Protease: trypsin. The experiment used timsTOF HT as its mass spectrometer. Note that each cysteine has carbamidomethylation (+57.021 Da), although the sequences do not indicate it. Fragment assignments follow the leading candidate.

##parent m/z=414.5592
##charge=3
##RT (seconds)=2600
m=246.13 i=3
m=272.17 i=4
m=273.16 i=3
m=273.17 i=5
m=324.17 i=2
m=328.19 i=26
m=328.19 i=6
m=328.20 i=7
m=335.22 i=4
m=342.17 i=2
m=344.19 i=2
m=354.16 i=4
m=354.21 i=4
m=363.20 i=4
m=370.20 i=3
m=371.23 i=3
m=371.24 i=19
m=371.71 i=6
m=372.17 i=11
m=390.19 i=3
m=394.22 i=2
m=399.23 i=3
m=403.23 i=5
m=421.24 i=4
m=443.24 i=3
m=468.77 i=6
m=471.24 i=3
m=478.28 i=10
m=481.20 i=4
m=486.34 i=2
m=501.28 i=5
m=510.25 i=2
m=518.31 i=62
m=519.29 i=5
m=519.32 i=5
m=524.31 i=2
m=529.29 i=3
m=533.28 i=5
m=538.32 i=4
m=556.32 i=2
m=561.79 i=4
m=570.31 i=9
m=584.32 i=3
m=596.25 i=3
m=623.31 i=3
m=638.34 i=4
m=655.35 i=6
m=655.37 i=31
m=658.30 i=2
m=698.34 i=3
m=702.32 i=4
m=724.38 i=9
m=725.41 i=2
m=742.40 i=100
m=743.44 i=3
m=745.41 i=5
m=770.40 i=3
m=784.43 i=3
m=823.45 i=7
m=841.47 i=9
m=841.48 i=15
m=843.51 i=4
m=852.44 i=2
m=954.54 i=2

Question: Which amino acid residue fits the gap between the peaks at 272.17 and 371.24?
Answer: The observed gap, 99.07, agrees with the residue mass of valine (V), 99.07.

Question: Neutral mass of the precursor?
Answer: Take the m/z, subtract 1.00728, multiply what remains by 3, and you get 1240.656 Da.

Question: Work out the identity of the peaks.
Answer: 272.17: y2, 371.24: y3, 518.31: y4, 655.37: y5, 328.19: y5 2+, 742.40: y6, 841.47: y7, 421.24: y7 2+, 954.54: y8, 354.21: y3-NH3, 501.28: y4-NH3, 638.34: y5-NH3, 724.38: y6-H2O, 823.45: y7-H2O, 468.77: y8-H2O 2+, 354.16: internal SHF-H2O, 372.17: internal SHF

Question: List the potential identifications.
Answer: TGELVSHFVPR
Probability correct: 0.99

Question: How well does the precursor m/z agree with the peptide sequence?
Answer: The theoretical value, m/z 414.5594, yields a relative error of -0.5 ppm.

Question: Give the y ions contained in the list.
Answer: y2, y3, y4, y5, y6, y7 and y8.

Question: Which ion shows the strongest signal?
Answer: Ion y6 is the peak at m/z 742.40: the last 6 residues (SHFVPR), charge 1+.

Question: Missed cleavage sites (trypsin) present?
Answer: Missed cleavages: none.